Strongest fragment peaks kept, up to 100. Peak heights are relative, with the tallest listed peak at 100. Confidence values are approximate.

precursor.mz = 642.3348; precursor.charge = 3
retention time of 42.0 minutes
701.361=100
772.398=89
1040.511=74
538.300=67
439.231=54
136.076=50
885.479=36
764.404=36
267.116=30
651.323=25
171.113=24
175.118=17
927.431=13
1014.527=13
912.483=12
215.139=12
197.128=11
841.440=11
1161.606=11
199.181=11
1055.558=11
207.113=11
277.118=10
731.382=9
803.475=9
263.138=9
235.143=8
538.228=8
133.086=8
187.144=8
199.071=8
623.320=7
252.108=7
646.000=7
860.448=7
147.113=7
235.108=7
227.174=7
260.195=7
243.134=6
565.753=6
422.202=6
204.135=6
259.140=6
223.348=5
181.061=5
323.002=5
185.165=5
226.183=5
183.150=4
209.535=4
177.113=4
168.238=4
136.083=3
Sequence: IGAASHNIFEIAYVYTR (prob. 99%)
PTMs: none; Matched intensity: 73%; Cleavages seen: 10 of 16; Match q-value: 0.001; Order not fixed by the main ion series: I1-G2, A3-N7, Y15-T16
Peak assignments: 175.12 y1 +R; 439.23 y3 +YT; 538.30 y4 +V; 701.36 y5 +Y; 772.40 y6 +A; 885.48 y7 +I; 1014.53 y8 +E; 1161.61 y9 +F; 171.11 b2 +IG; 651.32 b7; 764.40 b8 +I; 1040.51 b10 +FE; 259.14 y2-NH3; 422.20 y3-NH3; 207.11 int(AY-CO); 215.14 int(EI-CO); 235.11 int(AY); 235.14 int(YV-CO); 243.13 int(EI); 252.11 int(HN); 263.14 int(YV); 277.12 int(FE); 136.08 immonium Y

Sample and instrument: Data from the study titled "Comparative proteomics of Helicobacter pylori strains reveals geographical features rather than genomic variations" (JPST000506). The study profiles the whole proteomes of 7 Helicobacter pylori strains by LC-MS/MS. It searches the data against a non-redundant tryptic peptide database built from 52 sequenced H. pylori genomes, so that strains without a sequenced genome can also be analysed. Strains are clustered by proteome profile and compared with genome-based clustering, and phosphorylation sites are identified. The digestion used trypsin.